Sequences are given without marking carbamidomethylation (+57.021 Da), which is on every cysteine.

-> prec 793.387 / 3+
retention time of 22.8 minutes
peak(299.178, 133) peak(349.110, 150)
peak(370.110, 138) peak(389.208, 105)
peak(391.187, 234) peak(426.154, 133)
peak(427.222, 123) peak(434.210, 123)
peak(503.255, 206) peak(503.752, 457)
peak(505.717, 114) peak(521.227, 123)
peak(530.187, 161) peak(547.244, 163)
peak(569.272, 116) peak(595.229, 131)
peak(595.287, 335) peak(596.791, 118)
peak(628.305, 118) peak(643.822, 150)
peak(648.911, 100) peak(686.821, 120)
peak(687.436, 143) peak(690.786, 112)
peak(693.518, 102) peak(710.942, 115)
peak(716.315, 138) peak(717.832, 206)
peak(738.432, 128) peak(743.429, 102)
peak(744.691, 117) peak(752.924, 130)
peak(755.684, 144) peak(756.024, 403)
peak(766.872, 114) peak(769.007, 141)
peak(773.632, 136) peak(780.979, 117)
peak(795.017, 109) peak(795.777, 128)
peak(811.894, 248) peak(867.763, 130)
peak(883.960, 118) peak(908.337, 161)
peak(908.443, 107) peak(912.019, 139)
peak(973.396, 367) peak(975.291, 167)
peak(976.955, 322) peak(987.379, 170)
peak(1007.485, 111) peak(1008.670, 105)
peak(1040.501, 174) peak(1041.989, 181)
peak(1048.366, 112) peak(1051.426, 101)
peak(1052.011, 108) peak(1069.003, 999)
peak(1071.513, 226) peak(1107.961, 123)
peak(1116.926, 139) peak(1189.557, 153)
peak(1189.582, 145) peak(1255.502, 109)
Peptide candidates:
  IQGQELSAYQAPSPPAHSGFHR (probable, 90%)
Mods: none
Calculated mass: 2377.1563 Da
Intensity explained: 22%
Bond coverage: 7 of 21
Ion assignments:
427.22	b4
503.26	y9^2+
595.29	y11^2+
811.89	y15^2+
908.44	y8
1040.50	y19^2+
1069.00	y20^2+
1189.58	b11

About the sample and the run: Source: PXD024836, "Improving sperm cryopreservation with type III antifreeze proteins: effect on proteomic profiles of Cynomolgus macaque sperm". The sample: organism: Macaca fascicularis; material: sperm. The proteins were cleaved with trypsin. Instrument of acquisition: timsTOF Pro.